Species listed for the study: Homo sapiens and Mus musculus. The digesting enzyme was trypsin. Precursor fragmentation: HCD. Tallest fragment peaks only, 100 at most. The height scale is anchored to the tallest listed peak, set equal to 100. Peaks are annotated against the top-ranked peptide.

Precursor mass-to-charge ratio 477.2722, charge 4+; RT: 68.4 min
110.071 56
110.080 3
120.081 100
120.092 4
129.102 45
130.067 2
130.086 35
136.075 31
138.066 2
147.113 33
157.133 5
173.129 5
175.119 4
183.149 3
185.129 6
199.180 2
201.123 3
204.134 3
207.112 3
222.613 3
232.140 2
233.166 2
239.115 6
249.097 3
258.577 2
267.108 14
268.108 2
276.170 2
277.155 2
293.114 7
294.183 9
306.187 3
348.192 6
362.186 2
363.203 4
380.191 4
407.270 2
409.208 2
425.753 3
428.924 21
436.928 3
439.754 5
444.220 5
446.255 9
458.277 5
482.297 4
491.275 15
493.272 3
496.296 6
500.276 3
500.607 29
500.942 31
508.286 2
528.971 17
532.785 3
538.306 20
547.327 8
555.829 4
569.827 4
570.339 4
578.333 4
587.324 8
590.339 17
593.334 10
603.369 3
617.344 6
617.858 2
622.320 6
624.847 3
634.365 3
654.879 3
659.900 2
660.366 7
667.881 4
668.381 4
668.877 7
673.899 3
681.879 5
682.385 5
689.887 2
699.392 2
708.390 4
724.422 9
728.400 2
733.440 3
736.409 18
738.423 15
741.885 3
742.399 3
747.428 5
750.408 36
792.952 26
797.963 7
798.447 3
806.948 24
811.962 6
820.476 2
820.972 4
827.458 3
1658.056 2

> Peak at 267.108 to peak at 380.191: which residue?
The gap comes to 113.083. The residue that fits is leucine or isoleucine (L/I), residue mass 113.084.

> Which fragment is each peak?
Imm-H (110.07), Imm-F (120.08), y1-18 (129.10), y1-17 (130.09), Imm-Y (136.08), y1 (147.11), IA-28 internal (157.13), IA internal (185.13), y3^2 (204.13), a2 (239.12), b2-18 (249.10), b2 (267.11), y2-18 (276.17), y2-17 (277.16), y2 (294.18), y6-17^2 (348.19), b3-18 (362.19), b3 (380.19), y3 (407.27), y10^3 (428.92), b11^3 (446.26), b4 (493.27), b12^3 (500.61), b12^3 iso1 (500.94), b8-17^2 (532.79), b13^3 (538.31), y13^3 (547.33), b14^3 (587.32), y14^3 (590.34), b5 (622.32), b10-17^2 (624.85), y10-17^2 (634.37), b11-17^2 (660.37), b11^2 (668.88), b12-17^2 (741.89), b12^2 (750.41), b13-17^2 (798.45), b13^2 (806.95), y13-17^2 (811.96), y13^2 (820.48), y13^2 iso1 (820.97)

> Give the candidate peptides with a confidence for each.
HELIEFRRIAAYLFK [0.99]